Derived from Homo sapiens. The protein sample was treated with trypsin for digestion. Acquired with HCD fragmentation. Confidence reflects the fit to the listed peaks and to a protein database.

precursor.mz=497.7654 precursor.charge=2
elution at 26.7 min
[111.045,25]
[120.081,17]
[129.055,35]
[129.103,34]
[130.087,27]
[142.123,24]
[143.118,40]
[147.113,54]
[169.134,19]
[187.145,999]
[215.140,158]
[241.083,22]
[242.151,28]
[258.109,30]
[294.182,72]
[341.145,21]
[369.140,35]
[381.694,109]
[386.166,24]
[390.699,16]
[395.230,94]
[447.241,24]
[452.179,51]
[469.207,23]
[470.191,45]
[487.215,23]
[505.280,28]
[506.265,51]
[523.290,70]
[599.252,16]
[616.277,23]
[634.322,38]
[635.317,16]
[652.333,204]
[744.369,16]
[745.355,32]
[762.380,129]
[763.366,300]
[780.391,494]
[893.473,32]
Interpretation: TLQQ[+0.9840]QTFK
Reliability: 0.99
Mods: deamidation on Q4
Formula: C44H71N11O15
Monoisotopic mass: 993.5131 Da
Mass error: +3.2 ppm
Matched peaks: 147.113 [y1] | 294.182 [y2] | 395.230 [y3] | 523.290 [y4] | 652.333 [y5] | 780.391 [y6] | 390.699 [y6^2] | 893.473 [y7] | 447.241 [y7^2] | 215.140 [b2] | 129.103 [y1-18] | 130.087 [y1-17] | 505.280 [y4-18] | 506.265 [y4-17] | 634.322 [y5-18] | 762.380 [y6-18] | 763.366 [y6-17] | 381.694 [y6-18^2] | 187.145 [a2] | 242.151 [int. LQ] | 258.109 [int. QQ[+0.9840]] | 386.166 [int. QQ[+0.9840]Q] | 487.215 [int. QQ[+0.9840]QT] | 120.081 [Imm-F]